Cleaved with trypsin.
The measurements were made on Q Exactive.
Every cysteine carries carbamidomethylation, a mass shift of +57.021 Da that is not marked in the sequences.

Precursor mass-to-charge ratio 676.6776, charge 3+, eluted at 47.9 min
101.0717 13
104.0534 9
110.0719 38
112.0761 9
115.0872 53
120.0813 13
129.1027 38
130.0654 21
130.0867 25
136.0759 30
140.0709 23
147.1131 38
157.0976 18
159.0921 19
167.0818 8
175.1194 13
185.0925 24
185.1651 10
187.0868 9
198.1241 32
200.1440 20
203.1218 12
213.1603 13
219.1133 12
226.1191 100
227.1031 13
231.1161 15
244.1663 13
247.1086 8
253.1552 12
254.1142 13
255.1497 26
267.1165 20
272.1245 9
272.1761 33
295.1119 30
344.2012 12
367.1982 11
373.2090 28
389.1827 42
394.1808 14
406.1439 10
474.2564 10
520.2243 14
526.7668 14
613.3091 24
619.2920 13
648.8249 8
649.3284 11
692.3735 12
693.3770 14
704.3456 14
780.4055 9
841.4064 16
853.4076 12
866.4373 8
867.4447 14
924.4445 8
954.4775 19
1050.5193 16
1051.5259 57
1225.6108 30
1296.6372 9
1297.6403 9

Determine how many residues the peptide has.
18 residues long.

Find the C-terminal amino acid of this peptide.
Lysine, K.

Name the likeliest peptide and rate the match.
PQYMVLAPSSLHTETPEK
Assignment confidence: 0.99
Other possibilities: -

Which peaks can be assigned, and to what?
y_1 147.1131 | y_3 373.2090 | y_4 474.2564 | y_6 704.3456 | y_7 841.4064 | y_11 1225.6108 | y_11(2+) 613.3091 | y_12 1296.6372 | y_12(2+) 648.8249 | b_2 226.1191 | b_3 389.1827 | b_4 520.2243 | b_5 619.2920 | y_1-H2O 129.1027 | y_1-NH3 130.0867 | a_2 198.1241 | internal PSS-H2O 254.1142 | internal PSS 272.1245 | internal MVL 344.2012 | internal YMV 394.1808 | imm(Q) 101.0717 | imm(M) 104.0534 | imm(H) 110.0719 | imm(Y) 136.0759 | y_12(2+) M+1 649.3284 | y_12 M+1 1297.6403

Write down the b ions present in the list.
b2, b3, b4 and b5.

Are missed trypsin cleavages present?
No.

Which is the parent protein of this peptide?
Alpha-2-macroglobulin (A2M, F6QAD8), residues 29 to 46.